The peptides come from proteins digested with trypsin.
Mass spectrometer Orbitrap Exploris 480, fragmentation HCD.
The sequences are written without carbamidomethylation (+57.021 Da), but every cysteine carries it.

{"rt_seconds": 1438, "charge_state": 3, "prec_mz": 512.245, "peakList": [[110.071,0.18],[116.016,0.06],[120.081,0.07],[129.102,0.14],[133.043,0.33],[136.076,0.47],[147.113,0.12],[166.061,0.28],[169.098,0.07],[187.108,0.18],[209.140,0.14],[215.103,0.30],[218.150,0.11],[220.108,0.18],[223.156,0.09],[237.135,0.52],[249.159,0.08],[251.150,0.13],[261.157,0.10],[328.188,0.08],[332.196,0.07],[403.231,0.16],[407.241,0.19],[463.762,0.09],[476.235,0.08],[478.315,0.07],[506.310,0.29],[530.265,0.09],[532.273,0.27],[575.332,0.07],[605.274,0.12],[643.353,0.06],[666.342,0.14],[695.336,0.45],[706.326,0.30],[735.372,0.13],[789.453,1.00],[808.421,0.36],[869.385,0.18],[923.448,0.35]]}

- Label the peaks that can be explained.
  immonium Y: 136.076
immonium C(cam): 133.043
y6: 706.326
b5: 506.310
b4: 407.241
immonium H: 110.071
y7: 869.385
b6: 666.342
y1-H2O: 129.102
b2: 251.150
y5: 605.274
y1: 147.113
y2: 218.150
a2: 223.156
y4: 476.235
a5: 478.315

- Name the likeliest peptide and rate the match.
  HLVGVCYTEEEAK (99%)

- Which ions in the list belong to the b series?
  b2, b4, b5 and b6.

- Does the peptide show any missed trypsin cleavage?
  Zero missed sites.